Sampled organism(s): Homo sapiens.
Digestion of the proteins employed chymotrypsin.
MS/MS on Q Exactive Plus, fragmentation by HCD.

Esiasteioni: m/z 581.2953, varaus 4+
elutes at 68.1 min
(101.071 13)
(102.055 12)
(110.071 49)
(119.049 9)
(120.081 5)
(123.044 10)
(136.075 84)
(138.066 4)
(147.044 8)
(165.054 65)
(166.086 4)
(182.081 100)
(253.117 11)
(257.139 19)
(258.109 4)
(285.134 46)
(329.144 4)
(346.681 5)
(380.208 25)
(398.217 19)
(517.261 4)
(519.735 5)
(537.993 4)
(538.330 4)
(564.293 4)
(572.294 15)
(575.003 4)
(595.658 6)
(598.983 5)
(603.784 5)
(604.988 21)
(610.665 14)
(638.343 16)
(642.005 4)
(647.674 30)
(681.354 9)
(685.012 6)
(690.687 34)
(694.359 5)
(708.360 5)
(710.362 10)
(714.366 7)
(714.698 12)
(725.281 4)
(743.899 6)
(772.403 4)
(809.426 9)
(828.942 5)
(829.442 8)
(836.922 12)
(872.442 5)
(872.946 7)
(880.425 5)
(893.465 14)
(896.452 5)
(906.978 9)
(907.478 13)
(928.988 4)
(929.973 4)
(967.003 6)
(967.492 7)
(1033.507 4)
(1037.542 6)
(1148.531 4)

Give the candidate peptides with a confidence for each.
HFLPSQVIDHGRVPTQQEAY [0.99]

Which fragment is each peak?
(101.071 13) [Q immonium]
(102.055 12) [E immonium]
(110.071 49) [H immonium]
(119.049 9) [unknown]
(120.081 5) [F immonium]
(123.044 10) [unknown]
(136.075 84) [Y immonium]
(138.066 4) [unknown]
(147.044 8) [unknown]
(165.054 65) [unknown]
(166.086 4) [unknown]
(182.081 100) [y1]
(253.117 11) [y2]
(257.139 19) [a2]
(258.109 4) [int QE]
(285.134 46) [b2]
(329.144 4) [int QEA]
(346.681 5) [b6-H2O++]
(380.208 25) [b3-H2O]
(398.217 19) [b3]
(517.261 4) [unknown]
(519.735 5) [unknown]
(537.993 4) [unknown]
(538.330 4) [unknown]
(564.293 4) [b5-H2O]
(572.294 15) [unknown]
(575.003 4) [unknown]
(595.658 6) [unknown]
(598.983 5) [unknown]
(603.784 5) [unknown]
(604.988 21) [b16+++]
(610.665 14) [unknown]
(638.343 16) [unknown]
(642.005 4) [unknown]
(647.674 30) [b17+++]
(681.354 9) [unknown]
(685.012 6) [unknown]
(690.687 34) [b18+++]
(694.359 5) [b12++]
(708.360 5) [unknown]
(710.362 10) [b6]
(714.366 7) [b19+++]
(714.698 12) [b19+++ isotope]
(725.281 4) [unknown]
(743.899 6) [b13++]
(772.403 4) [unknown]
(809.426 9) [b7]
(828.942 5) [unknown]
(829.442 8) [unknown]
(836.922 12) [unknown]
(872.442 5) [unknown]
(872.946 7) [unknown]
(880.425 5) [unknown]
(893.465 14) [unknown]
(896.452 5) [unknown]
(906.978 9) [b16++]
(907.478 13) [b16++ isotope]
(928.988 4) [unknown]
(929.973 4) [unknown]
(967.003 6) [unknown]
(967.492 7) [unknown]
(1033.507 4) [unknown]
(1037.542 6) [b9]
(1148.531 4) [unknown]

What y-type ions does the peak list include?
y1 and y2.

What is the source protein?
Choline dehydrogenase, mitochondrial (CHDH, Q8NE62), residues 401 to 420.

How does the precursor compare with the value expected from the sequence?
The theoretical m/z is 581.2961, which gives an error of -1.4 ppm.